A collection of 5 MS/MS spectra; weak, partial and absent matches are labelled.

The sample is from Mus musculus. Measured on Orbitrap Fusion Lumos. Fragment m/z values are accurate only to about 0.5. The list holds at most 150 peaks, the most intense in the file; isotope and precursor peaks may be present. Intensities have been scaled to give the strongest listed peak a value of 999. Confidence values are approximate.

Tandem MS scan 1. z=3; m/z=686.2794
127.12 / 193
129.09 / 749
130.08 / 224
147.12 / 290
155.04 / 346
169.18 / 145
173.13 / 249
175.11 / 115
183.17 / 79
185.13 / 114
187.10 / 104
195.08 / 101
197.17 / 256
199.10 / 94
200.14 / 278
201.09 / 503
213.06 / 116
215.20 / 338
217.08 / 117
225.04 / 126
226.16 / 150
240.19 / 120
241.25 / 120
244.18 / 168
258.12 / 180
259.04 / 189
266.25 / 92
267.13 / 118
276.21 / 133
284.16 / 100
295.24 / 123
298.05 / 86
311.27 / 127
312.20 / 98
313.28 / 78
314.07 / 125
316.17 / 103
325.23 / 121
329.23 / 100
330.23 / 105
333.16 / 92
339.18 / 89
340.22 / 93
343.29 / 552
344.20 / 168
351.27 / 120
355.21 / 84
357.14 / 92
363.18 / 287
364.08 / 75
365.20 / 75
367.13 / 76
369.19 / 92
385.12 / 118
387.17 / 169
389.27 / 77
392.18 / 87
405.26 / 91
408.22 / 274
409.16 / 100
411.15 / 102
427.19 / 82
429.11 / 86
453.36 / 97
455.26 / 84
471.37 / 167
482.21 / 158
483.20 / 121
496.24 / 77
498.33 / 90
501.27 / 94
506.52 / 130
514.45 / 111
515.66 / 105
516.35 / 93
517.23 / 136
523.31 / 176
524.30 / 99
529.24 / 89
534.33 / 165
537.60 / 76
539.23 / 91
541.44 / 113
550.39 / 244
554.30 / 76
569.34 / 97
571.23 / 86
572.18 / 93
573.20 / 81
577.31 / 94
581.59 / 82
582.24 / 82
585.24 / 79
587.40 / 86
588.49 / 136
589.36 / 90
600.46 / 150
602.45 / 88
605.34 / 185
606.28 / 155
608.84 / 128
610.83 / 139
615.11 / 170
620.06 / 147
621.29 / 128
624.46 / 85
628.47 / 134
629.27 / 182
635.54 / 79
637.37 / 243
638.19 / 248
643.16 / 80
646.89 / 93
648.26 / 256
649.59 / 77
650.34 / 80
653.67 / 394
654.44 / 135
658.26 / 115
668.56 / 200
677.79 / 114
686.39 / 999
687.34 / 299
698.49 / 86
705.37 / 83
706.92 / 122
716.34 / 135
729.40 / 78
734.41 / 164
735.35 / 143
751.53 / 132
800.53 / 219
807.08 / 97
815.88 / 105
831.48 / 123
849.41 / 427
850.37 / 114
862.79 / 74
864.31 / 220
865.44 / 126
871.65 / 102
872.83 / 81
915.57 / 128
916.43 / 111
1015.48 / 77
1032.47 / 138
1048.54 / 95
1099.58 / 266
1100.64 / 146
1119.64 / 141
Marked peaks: 129.09 = b2, 147.12 = y1, 200.14 = b3, 325.23 = y3-18, 329.23 = b4, 343.29 = y3, 453.36 = y4-18, 471.37 = y4, 529.24 = b6, 550.39 = y10-98^2+, 600.46 = y5, 629.27 = b12^2+, 653.67 = parent-98^3+, 729.40 = y6, 800.53 = y7, 915.57 = y8
Leading candidate: GAAEEADSEDS[Phospho]DAEEKPVK - 0.95 or GAAEEADS[Phospho]EDSDAEEKPVK - 0.05
The fragments leave the site open.
Intensity explained: 17%
Protein: Tuftelin-interacting protein 11 (Tfip11, Q9ERA6)
Residues: 89-107
Precursor neutral mass: 2055.816 Da
Order taken from the database: G1-A2, E5-A6, D7-S11, P17-V18

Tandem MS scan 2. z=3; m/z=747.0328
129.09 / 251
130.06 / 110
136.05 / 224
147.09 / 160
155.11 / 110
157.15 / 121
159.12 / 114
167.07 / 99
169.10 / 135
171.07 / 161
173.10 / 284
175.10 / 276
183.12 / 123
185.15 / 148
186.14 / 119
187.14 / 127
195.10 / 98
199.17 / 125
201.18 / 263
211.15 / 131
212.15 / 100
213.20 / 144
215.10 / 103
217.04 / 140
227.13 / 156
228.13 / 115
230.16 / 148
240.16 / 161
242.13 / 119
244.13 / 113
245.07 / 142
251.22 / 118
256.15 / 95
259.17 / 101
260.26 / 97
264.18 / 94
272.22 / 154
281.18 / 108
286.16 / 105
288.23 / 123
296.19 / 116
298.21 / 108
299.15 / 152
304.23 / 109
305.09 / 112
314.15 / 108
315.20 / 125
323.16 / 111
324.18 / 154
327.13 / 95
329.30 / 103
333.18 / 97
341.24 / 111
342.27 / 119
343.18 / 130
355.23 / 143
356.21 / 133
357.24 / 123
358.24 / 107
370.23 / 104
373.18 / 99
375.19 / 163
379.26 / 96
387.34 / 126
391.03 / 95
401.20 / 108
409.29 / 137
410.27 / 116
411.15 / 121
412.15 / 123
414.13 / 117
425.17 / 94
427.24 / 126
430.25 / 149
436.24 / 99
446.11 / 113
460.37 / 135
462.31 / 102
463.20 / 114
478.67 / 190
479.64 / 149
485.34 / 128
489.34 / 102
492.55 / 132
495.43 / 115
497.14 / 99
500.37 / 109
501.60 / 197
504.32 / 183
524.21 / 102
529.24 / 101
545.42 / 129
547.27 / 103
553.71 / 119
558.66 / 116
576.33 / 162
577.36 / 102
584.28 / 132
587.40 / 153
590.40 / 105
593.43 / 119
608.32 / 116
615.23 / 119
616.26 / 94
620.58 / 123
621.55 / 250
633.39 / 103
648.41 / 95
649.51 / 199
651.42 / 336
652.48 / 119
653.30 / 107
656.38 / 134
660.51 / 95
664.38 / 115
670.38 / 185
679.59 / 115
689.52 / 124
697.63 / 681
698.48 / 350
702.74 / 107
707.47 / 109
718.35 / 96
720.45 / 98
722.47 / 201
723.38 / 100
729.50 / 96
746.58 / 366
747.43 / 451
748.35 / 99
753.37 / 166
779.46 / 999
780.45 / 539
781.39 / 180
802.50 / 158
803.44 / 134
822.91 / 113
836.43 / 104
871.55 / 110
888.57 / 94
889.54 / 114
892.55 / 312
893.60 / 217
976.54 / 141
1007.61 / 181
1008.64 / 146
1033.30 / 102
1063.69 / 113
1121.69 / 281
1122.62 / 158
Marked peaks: none made
Leading candidate: unassigned
Precursor neutral mass: 2238.077 Da

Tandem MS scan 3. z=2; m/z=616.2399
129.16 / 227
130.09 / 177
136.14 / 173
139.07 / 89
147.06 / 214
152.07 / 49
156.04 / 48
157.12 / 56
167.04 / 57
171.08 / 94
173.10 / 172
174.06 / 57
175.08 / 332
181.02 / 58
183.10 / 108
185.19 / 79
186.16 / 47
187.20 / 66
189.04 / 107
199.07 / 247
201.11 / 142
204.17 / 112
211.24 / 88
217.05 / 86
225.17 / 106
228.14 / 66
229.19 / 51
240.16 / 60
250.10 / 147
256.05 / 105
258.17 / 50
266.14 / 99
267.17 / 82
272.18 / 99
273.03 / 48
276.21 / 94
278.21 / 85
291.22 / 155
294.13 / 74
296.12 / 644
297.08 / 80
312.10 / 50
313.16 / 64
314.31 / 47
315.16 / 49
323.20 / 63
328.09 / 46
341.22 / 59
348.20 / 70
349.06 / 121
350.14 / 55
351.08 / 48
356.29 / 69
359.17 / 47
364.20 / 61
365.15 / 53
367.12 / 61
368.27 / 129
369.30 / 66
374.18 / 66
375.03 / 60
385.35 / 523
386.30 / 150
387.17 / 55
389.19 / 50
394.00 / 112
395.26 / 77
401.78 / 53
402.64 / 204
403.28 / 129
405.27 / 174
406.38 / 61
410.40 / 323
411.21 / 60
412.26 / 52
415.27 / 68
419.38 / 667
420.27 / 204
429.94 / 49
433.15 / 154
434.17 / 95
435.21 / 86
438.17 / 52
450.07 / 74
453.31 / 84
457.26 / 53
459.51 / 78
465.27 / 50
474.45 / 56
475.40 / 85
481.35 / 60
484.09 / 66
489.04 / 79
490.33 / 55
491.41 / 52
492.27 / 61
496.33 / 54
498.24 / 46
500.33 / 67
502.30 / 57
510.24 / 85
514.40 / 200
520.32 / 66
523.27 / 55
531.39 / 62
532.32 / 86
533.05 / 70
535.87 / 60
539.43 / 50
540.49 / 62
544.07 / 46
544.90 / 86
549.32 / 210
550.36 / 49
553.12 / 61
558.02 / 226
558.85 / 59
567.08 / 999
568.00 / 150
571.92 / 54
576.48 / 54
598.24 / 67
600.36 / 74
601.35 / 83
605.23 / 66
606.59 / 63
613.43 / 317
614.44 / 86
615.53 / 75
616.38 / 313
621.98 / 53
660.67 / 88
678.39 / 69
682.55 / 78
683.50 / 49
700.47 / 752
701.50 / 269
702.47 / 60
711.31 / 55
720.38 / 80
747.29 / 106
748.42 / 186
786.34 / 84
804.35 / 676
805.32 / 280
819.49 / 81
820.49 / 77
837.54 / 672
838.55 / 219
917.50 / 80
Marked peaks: 129.16 = y1-18, 147.06 = y1, 189.04 = a2, 199.07 = b2-18, 204.17 = y2, 217.05 = b2, 291.22 = y3, 532.32 = y5-17, 549.32 = y5, 550.36 = y5 isotope, 567.08 = parent-98^2+, 678.39 = y6, 747.29 = y7-98, 804.35 = y8-98, 805.32 = y8-98 isotope, 917.50 = y9-98
Leading candidate: ESLGS[Phospho]EEESGK - 0.90 or ES[Phospho]LGSEEESGK - 0.05
The fragments leave the site open.
Intensity explained: 20%
Protein: FACT complex subunit SPT16 (Supt16h, Q920B9)
Residues: 978-988
Precursor neutral mass: 1230.465 Da
Order taken from the database: E1-S2, L3-S5

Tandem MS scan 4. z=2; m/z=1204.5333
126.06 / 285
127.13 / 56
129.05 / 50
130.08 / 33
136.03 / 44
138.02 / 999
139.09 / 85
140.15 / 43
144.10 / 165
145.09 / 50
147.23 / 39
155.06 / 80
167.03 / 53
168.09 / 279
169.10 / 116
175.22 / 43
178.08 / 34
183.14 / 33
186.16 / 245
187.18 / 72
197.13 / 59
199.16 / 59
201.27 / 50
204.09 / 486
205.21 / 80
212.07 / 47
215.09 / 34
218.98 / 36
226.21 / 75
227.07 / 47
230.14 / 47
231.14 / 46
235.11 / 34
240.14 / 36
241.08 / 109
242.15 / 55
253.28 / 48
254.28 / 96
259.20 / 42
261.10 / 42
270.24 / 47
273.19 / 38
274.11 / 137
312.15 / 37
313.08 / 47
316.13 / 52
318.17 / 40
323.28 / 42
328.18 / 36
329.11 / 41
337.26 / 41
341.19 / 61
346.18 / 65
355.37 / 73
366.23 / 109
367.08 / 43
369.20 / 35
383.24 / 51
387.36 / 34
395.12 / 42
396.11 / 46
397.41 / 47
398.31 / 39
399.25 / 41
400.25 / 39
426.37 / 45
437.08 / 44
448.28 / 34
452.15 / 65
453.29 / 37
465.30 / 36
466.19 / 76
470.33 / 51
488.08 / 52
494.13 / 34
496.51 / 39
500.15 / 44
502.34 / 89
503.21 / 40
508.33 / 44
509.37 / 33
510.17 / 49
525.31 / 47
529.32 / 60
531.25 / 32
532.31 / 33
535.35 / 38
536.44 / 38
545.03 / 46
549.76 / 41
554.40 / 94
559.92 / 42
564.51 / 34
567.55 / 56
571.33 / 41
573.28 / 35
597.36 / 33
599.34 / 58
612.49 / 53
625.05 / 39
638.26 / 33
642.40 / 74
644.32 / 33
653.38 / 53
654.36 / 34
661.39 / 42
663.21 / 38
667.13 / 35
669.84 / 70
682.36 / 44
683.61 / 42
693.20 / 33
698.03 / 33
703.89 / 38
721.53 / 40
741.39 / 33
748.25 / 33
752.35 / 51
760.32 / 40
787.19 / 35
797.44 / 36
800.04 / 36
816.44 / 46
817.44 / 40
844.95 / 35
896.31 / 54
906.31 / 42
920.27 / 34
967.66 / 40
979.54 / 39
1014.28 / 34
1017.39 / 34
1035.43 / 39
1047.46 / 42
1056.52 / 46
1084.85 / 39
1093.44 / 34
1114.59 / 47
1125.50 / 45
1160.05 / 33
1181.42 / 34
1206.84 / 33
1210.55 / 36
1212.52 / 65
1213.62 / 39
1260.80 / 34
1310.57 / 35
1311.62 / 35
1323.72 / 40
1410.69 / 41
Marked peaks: none made
Leading candidate: unknown
Precursor neutral mass: 2407.052 Da

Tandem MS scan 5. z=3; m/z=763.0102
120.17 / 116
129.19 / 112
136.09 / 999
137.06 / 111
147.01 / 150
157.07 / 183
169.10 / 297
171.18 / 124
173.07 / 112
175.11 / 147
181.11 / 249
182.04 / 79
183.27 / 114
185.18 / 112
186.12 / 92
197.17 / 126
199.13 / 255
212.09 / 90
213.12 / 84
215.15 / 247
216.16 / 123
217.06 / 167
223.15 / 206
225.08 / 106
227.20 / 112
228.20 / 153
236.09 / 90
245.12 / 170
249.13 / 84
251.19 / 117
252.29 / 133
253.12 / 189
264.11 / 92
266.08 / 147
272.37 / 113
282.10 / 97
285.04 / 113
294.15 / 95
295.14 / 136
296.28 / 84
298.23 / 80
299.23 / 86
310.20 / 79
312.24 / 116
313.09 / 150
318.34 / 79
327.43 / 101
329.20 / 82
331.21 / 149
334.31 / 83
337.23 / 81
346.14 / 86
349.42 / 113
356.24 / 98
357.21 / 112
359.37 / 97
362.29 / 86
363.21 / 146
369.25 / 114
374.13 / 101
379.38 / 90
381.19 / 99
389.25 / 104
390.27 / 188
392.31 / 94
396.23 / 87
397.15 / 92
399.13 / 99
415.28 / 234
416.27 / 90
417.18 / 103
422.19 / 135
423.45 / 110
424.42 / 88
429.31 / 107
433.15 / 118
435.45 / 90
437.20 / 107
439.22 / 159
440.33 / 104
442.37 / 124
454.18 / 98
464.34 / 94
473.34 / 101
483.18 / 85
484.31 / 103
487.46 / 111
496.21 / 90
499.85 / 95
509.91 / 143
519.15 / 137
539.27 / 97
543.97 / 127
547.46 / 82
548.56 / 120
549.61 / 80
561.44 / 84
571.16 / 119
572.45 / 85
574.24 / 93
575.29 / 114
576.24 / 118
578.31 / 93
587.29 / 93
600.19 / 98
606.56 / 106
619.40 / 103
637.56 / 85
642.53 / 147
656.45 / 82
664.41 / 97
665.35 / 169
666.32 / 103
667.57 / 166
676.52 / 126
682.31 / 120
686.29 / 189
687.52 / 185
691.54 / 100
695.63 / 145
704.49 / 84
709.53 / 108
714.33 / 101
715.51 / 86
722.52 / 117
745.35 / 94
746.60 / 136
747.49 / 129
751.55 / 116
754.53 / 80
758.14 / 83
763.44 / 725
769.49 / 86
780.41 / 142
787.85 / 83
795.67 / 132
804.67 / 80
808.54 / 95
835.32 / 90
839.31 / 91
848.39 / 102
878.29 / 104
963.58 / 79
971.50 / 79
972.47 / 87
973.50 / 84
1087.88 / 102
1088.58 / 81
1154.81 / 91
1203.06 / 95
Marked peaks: none made
Leading candidate: unassigned
Precursor neutral mass: 2286.009 Da